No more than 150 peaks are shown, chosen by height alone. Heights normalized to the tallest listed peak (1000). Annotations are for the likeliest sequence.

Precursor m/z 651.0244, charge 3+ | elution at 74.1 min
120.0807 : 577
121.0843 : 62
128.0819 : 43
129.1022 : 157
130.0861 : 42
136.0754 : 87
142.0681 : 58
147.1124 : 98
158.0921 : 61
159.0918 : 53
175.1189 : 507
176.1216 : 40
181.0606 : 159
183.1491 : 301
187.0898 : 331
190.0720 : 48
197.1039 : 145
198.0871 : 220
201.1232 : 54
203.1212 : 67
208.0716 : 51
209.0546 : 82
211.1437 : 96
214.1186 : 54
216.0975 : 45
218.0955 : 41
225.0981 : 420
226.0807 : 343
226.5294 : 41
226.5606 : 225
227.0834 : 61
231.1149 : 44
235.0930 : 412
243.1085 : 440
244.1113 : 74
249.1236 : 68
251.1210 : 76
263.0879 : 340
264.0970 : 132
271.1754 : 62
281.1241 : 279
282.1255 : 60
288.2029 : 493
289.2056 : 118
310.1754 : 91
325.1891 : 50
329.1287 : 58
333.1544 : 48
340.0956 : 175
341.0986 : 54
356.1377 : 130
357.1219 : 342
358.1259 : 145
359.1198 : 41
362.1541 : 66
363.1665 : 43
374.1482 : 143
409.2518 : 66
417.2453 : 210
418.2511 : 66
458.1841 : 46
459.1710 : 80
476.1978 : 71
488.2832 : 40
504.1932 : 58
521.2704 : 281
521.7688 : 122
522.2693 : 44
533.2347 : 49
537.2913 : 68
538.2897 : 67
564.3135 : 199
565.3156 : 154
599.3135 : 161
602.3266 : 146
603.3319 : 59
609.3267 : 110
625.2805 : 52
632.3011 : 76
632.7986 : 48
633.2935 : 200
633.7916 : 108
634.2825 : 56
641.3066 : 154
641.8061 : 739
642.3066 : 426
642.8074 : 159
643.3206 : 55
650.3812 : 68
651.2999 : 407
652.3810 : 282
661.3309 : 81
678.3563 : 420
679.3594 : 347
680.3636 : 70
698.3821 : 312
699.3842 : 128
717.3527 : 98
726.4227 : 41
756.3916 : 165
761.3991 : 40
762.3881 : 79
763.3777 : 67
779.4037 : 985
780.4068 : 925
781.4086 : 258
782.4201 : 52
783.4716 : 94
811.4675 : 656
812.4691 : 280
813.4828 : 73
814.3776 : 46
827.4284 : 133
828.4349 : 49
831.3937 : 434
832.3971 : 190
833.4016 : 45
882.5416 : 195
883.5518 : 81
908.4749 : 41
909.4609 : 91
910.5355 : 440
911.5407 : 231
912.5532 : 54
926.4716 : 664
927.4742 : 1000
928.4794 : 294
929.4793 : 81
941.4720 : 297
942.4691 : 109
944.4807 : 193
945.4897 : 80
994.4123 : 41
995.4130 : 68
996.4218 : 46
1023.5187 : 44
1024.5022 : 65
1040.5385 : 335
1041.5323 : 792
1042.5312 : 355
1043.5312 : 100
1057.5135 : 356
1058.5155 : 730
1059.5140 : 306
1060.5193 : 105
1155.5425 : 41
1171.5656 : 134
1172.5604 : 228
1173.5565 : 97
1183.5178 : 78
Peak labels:
1041.53,y9
926.47,y8-H2O
811.47,b7
175.12,y1
910.54,b8
831.39,y7
1042.53,y9 isotope
698.38,b6
521.27,y9 2+
812.47,b7 isotope
911.54,b8 isotope
417.25,y3
882.54,a8
944.48,y8
832.40,y7 isotope
599.31,b5
602.33,y5
699.38,b6 isotope
521.77,y9 2+ isotope
1043.53,y9 2nd isotope
717.35,y6
783.47,a7
883.55,a8 isotope
945.49,y8 isotope
418.25,y3 isotope
1024.50,y9-NH3
158.09,y1-NH3
603.33,y5 isotope
325.19,internal-PLN
833.40,y7 2nd isotope
1023.52,y9-H2O
522.27,y9 2+ 2nd isotope
488.28,y4
176.12,y1 isotope
Shortlist:
- VDRIDVLVPLNDNAIER	0.98
Calculated monoisotopic mass: 1950.0534 Da | Precursor mass error: -1.1 ppm | Cleavages seen: 11 of 16 | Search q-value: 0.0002 | From protein: 2-oxoacid:acceptor oxidoreductase, alpha subunit (Ferpe_0301, H9UA99) | Precursor neutral mass: 1950.051 Da | Peptide ends: one end was not made by the enzyme | Stretches of unproven order: V1-D5, I15-E16

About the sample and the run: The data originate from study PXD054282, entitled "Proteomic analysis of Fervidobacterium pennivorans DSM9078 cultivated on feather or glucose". The material is from Fervidobacterium pennivorans DSM 9078. Recorded for this sample: strain: DSM 9078; genome: CP003260. Proteolysis: trypsin. MS/MS acquired on Orbitrap Exploris 480.